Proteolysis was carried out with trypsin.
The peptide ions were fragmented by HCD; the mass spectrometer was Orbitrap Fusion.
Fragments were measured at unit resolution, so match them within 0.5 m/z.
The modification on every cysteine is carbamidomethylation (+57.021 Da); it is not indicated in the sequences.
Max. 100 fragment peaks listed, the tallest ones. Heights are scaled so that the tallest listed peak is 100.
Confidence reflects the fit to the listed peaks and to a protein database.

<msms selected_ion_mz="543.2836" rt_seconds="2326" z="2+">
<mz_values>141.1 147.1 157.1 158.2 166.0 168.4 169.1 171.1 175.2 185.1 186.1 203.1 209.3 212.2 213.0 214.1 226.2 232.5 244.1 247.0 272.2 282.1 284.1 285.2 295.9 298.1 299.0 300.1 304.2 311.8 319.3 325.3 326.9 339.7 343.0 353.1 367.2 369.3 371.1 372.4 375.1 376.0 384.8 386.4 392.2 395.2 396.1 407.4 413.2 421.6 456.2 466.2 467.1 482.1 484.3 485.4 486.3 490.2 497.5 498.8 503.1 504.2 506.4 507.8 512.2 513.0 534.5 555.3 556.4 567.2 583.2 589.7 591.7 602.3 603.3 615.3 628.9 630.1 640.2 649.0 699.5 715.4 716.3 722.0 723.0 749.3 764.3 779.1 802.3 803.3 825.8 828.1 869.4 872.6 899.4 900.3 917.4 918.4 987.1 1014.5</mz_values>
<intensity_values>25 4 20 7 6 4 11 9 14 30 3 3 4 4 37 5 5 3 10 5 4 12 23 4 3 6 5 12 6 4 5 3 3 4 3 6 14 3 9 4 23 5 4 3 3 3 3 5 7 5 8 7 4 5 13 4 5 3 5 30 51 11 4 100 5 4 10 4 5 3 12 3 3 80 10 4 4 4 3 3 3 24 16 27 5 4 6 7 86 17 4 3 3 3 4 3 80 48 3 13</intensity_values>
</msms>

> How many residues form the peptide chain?
It has 10 residues.

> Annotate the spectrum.
175.2: y1+ +R, 304.2: y2+ +E, 375.1: y3+ +A, 503.1: y4+ +Q, 602.3: y5+ +V, 715.4: y6+ +L, 802.3: y7+ +S, 917.4: y8+ +D, 1014.5: y9+ +P, 507.8: y9++, 169.1: b2+ +AP, 284.1: b3+ +D, 371.1: b4+ +S, 484.3: b5+ +L, 583.2: b6+ +V, 157.1: y1-H2O+, 899.4: y8-H2O+, 498.8: y9-H2O++, 353.1: b4-H2O+, 466.2: b5-H2O+, 764.3: b8-H2O+, 141.1: a2+, 534.5: p-H2O++, 376.0: y3+ 13C, 485.4: b5+ 13C, 504.2: y4+ 13C, 603.3: y5+ 13C, 803.3: y7+ 13C, 918.4: y8+ 13C

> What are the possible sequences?
APDSLVQAER (99%)

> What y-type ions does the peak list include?
y1, y2, y3, y4, y5, y6, y7, y8 and y9.

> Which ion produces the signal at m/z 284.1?
Assignment for m/z 284.1: b3+, i.e. the first 3 residues (APD), charge 1+.

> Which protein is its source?
Valine--tRNA ligase (valS, D6GR27), residues 854 to 863.

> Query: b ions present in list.
b2, b3, b4, b5 and b6.